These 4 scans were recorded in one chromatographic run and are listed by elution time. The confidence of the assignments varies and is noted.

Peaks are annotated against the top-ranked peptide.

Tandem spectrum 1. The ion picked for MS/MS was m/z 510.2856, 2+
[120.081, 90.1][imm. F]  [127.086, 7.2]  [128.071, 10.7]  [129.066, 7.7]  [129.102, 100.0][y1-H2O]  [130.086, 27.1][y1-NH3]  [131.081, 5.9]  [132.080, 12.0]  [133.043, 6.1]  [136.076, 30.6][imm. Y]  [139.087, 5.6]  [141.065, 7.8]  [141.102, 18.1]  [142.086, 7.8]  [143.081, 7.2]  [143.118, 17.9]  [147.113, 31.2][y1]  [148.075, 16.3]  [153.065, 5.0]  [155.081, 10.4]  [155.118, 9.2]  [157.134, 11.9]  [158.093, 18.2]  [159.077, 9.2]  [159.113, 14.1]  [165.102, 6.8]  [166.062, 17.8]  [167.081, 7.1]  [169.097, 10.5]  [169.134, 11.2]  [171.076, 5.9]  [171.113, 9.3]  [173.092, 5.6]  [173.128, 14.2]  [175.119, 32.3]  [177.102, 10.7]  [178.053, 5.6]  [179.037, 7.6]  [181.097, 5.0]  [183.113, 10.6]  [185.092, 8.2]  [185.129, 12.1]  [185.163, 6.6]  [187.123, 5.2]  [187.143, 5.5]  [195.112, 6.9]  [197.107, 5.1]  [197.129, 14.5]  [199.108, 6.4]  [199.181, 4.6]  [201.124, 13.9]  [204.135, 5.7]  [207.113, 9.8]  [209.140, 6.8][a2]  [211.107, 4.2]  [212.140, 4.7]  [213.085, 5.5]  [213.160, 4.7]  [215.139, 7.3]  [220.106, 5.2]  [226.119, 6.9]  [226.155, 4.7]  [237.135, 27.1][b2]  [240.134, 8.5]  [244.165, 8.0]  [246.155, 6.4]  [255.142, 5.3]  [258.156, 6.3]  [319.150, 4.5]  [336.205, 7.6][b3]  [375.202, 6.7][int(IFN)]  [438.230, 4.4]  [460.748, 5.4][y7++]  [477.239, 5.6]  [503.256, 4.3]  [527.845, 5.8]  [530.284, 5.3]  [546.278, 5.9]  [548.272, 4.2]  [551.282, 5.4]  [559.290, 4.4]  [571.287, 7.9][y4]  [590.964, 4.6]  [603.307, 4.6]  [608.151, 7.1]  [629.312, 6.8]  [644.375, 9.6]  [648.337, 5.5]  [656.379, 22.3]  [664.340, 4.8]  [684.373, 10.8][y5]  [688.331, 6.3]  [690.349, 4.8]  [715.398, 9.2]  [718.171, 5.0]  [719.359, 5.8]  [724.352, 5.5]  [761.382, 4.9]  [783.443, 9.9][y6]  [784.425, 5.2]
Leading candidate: VHVIFNYK
Reliability: 75%

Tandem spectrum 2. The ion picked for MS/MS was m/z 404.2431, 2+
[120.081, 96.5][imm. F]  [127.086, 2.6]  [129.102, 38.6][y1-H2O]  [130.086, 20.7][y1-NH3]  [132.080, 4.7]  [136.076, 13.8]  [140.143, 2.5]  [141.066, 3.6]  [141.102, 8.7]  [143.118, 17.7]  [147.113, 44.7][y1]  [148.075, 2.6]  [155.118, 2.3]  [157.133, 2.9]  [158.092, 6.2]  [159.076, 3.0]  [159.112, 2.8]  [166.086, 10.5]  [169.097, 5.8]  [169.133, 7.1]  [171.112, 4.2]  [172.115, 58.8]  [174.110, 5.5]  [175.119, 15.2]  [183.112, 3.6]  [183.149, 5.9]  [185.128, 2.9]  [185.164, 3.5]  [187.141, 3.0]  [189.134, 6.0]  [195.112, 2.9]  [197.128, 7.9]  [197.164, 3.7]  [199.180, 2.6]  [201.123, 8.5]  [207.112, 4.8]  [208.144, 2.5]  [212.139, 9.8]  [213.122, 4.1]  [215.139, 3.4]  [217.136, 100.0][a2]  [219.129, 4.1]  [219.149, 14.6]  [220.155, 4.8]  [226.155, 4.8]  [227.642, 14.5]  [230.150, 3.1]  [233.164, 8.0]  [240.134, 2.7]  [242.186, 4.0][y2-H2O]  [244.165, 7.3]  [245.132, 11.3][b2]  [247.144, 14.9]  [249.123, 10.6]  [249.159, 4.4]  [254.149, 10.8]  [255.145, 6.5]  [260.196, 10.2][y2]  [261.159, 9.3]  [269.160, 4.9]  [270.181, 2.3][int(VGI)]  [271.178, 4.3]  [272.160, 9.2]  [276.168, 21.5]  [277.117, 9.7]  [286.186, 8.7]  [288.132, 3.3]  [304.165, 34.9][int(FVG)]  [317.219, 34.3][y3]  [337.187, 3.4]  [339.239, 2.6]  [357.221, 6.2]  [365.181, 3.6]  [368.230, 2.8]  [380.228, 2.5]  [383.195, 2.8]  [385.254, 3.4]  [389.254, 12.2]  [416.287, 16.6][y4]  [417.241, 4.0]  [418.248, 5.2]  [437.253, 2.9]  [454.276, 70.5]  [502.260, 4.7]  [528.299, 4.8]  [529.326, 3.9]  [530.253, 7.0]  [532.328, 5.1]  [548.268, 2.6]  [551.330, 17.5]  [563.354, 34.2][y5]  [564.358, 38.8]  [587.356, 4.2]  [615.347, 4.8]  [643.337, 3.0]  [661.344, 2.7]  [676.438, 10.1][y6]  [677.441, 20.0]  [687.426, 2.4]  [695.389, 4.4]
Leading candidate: MIFVGIK
Reliability: 95%

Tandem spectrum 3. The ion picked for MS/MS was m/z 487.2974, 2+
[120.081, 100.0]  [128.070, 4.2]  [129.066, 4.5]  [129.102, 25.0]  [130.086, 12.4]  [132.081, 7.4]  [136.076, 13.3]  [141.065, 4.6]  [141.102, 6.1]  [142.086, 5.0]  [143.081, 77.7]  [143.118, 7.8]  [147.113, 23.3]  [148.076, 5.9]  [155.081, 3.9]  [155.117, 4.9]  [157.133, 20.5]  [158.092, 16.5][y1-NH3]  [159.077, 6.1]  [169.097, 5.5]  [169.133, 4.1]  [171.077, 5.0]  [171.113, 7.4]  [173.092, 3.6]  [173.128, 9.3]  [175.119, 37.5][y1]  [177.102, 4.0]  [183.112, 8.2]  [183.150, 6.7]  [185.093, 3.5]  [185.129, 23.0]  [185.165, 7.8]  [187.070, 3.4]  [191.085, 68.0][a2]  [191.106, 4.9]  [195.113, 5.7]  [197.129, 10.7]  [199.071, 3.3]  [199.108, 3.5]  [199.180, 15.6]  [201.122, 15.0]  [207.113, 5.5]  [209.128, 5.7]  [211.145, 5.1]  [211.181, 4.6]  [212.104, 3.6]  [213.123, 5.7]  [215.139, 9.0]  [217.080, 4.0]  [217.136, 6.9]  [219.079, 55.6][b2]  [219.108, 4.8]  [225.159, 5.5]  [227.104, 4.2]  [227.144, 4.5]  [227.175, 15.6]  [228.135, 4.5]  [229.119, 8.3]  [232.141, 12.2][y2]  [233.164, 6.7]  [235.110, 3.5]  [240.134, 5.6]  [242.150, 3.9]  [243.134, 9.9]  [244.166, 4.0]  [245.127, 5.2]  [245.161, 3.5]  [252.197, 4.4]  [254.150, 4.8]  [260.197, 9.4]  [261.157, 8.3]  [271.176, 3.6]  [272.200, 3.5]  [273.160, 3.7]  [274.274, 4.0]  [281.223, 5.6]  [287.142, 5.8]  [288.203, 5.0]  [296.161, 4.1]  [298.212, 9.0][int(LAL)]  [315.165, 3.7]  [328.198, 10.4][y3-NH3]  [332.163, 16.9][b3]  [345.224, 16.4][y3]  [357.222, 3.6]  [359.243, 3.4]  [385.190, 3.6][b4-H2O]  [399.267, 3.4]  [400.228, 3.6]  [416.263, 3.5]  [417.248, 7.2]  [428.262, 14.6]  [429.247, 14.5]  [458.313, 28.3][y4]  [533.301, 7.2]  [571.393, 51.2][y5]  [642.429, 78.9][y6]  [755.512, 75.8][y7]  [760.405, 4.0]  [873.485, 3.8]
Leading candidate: SMLALLLGR
Reliability: 99%

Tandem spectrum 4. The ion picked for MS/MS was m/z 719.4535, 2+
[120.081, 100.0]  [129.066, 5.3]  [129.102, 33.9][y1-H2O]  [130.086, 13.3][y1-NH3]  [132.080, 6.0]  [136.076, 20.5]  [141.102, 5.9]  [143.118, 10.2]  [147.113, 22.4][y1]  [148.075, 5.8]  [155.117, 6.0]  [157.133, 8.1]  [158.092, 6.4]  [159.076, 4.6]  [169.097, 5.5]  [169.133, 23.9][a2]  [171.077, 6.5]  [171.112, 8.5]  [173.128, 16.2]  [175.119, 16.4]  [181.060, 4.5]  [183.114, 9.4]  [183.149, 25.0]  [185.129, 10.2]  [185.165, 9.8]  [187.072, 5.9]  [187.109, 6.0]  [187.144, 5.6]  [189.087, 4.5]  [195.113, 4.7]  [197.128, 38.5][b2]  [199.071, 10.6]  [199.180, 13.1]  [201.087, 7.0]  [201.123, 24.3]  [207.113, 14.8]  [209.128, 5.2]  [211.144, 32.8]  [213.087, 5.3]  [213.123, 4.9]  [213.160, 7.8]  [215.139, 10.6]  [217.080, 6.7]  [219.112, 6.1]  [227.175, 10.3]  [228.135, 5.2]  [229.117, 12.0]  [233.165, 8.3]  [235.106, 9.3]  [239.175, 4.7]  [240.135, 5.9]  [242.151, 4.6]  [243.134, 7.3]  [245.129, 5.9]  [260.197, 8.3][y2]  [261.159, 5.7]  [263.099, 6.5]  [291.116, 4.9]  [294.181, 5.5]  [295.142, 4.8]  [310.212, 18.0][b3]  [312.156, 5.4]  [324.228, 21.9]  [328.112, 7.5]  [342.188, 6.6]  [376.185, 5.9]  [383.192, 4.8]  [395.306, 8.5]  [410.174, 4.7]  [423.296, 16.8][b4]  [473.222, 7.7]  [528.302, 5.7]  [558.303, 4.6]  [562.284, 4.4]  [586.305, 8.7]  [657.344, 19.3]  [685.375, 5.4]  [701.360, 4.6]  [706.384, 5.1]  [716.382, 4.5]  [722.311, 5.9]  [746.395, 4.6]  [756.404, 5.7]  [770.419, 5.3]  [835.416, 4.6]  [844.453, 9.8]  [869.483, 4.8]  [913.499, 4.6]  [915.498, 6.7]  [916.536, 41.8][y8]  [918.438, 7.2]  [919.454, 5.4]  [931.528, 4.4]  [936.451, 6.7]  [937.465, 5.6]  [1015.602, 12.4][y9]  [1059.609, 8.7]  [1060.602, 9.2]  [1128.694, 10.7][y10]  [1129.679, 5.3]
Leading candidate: VPIIVPIMMLAIK
Reliability: 99%

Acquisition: The sample comes from Homo sapiens. HEK293T lysates or USP13 co-IP beads were reduced (DTT), alkylated (IAM), trypsin digested and desalted. Label-free nanoLC (Easy-nLC1200, C18, 66 min gradient) on a Q Exactive with HCD, MaxQuant search. Recorded for this sample: strain: HEK293T; material: cells; genotype: USP13 overexpression; medium: DMEM with 10% fetal bovine serum; time: 48 h after transfection. The proteins underwent trypsin digestion. The fragmentation method was HCD, and the measurements were made on Q Exactive.